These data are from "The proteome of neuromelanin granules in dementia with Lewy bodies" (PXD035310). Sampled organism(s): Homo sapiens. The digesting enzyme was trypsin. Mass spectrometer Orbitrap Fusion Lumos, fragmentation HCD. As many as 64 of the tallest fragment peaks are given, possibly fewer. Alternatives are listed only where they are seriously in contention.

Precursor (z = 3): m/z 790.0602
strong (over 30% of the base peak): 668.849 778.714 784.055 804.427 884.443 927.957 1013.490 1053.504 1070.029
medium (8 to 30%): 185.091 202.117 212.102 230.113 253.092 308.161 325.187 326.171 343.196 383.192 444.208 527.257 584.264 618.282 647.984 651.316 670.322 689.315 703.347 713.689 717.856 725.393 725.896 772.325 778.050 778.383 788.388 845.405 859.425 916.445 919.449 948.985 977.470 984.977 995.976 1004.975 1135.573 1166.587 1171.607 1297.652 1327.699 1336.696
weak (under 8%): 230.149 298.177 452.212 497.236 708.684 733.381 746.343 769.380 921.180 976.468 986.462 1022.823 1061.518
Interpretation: QTIGNSC[Carbamidomethyl]GTIGLIH[Carbamidomethyl]AVANNQDK, probability 70%
Observed mass: 2367.159 Da
Labelled peaks: 202.117 is a(2); 212.102 is b(2)-H2O; 230.113 is b(2); 325.187 is b(3)-H2O; 326.171 is b(3)-NH3; 343.196 is b(3); 383.192 is b(4)-NH3; 497.236 is b(5)-NH3; 527.257 is y(9)^2+; 584.264 is b(6)-NH3; 618.282 is y(5); 668.849 is y(12)^2+; 689.315 is y(6); 713.689 is y(20)^3+; 725.393 is y(13)^2+; 725.896 is y(13)^2+ M+1; 784.055 is parent-H2O^3+; 788.388 is y(7); 804.427 is y(15)^2+; 859.425 is y(8); 884.443 is y(16)^2+; 919.449 is y(17)-NH3^2+; 927.957 is y(17)^2+; 976.468 is y(18)-NH3^2+; 984.977 is y(18)^2+; 1004.975 is y(19)-NH3^2+; 1013.490 is y(19)^2+; 1053.504 is y(9); 1061.518 is y(20)-NH3^2+; 1070.029 is y(20)^2+; 1166.587 is y(10); 1297.652 is b(13)-H2O; 1336.696 is y(12)